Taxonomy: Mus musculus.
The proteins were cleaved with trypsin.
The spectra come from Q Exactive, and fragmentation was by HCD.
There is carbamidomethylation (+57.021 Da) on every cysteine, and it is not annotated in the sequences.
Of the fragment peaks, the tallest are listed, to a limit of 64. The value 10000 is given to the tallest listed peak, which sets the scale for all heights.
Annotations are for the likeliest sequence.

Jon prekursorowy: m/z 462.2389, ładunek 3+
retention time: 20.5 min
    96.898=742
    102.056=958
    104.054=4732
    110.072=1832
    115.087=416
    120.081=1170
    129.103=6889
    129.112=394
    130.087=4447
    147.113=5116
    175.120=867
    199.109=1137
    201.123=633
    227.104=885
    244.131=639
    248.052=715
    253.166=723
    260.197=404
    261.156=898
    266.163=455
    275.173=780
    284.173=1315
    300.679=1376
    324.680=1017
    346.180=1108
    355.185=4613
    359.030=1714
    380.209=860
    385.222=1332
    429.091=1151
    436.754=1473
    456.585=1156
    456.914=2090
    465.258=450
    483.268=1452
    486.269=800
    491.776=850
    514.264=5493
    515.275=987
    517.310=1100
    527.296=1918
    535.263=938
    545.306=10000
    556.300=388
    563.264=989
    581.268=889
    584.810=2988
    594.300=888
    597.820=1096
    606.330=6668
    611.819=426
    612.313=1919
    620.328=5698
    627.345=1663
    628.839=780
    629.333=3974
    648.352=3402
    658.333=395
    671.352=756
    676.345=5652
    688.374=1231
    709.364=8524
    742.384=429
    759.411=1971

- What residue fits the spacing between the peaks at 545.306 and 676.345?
  Here the gap is 131.039, a match for methionine (M) with its residue mass of 131.040.

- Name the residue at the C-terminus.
  K = lysine.

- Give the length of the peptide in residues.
  12 amino acid residues.

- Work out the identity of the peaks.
  102.056 imm(E); 104.054 imm(M); 110.072 imm(H); 129.103 y(1)-H2O; 130.087 y(1)-NH3; 147.113 y(1); 199.109 internal PE-CO; 227.104 internal PE; 253.166 b(2)-NH3; 266.163 y(2)-H2O; 284.173 y(2); 346.180 y(6)-H2O++; 355.185 y(6)++; 465.258 y(4)-H2O; 483.268 y(4); 517.310 a(5); 527.296 b(5)-H2O; 545.306 b(5); 594.300 y(5)-H2O; 612.313 y(5); 648.352 a(6); 658.333 b(6)-H2O; 676.345 b(6); 709.364 y(6)

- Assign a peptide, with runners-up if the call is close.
  IRTSSMPEQAHK, 99%

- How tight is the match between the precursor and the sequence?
  Against the calculated m/z of 462.2382, the error is +1.4 ppm.

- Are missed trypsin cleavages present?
  Uncut after R2; total 1.

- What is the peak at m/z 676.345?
  That's b(6) at m/z 676.345, in other words the first 6 residues (IRTSSM), charge 1+.

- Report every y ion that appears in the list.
  y1, y2, y4, y5 and y6.